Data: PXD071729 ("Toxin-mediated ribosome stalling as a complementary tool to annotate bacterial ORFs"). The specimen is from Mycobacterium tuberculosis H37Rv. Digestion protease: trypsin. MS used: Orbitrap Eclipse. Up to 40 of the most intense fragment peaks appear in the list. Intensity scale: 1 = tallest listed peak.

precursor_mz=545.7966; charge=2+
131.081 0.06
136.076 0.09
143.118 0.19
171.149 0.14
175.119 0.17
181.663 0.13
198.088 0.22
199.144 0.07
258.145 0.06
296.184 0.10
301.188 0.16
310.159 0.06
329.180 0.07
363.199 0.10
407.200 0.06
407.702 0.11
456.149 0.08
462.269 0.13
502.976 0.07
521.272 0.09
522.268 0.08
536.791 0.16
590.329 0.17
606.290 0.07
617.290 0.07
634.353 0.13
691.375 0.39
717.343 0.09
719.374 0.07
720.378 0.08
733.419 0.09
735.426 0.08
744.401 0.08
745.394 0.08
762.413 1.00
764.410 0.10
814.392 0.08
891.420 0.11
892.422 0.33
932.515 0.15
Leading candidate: ASGIATQVTSR (99%)
Explained intensity: 54% | Taxon: Mycobacterium tuberculosis | Measured neutral mass: 1089.579 Da | Order not shown by the fragments: A1-S2, G3-I4, T9-S10
Ion assignments: 131.081 -> a2 | 175.119 -> y1 | 198.088 -> b3-18 | 258.145 -> internal SGI | 301.188 -> a4 | 329.180 -> b4 | 363.199 -> y3 | 462.269 -> y4 | 536.791 -> prec-18^2 | 590.329 -> y5 | 691.375 -> y6 | 744.401 -> y7-18 | 745.394 -> y7-17 | 762.413 -> y7 | 932.515 -> y9